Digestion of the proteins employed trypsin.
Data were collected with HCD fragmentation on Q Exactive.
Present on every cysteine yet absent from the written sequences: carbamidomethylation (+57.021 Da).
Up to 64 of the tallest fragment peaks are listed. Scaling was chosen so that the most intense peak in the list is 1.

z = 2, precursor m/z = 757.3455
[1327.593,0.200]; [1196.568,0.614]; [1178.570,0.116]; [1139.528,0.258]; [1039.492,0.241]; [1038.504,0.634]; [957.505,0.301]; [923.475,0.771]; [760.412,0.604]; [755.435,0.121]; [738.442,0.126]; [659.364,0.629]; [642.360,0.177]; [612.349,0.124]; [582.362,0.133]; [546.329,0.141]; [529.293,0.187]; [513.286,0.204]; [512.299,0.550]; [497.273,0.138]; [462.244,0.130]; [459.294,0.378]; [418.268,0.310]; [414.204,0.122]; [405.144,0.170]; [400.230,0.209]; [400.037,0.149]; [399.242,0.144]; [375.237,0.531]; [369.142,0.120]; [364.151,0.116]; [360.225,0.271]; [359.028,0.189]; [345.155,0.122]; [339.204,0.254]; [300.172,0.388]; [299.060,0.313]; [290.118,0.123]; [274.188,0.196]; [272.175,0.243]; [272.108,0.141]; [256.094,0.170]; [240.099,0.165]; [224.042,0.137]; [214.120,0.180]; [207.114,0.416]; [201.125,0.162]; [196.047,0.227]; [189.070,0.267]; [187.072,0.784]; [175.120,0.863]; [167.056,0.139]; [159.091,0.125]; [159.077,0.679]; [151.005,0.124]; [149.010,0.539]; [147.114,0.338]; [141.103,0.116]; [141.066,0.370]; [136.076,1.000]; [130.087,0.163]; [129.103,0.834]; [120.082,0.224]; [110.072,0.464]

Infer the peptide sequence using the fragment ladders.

The precursor ion at m/z 757.3455 carries charge 2+, so its neutral mass is 1512.676 Da.

y series (read from the C-terminus; start 19.018, water plus a proton):
y1 175.120: +156.102 = R
y2 274.188: +99.068 = V
y3 375.237: +101.049 = T
y4 512.299: +137.062 = H
y5 659.364: +147.065 = F
y6 760.412: +101.048 = T
y7 923.475: +163.063 = Y
y8 1038.504: +115.029 = D
y10 1196.568: +158.064 = possibly A + S, or G + T
Whole peptide (MH+) minus the last y ion: 317.12 = possibly M + W

From these steps alone: <gap 317.12><gap 158.064>DYTFHTVR.

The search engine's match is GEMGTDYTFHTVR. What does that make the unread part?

317.12: GEM, 317.105 by calculation
158.064: GT, 158.069 by calculation
Calculated mass 1512.667 Da; observed 1512.676 Da.

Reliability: firm, 99%
Ions assigned:
175.120,y1
274.188,y2
375.237,y3
512.299,y4
659.364,y5
760.412,y6
923.475,y7
462.244,y7++
1038.504,y8
1196.568,y10
187.072,b2
1178.570,y10-H2O
159.077,a2
290.118,a3
189.070,int MG
201.125,int TV
405.144,int MGTD
110.072,imm H
120.082,imm F
136.076,imm Y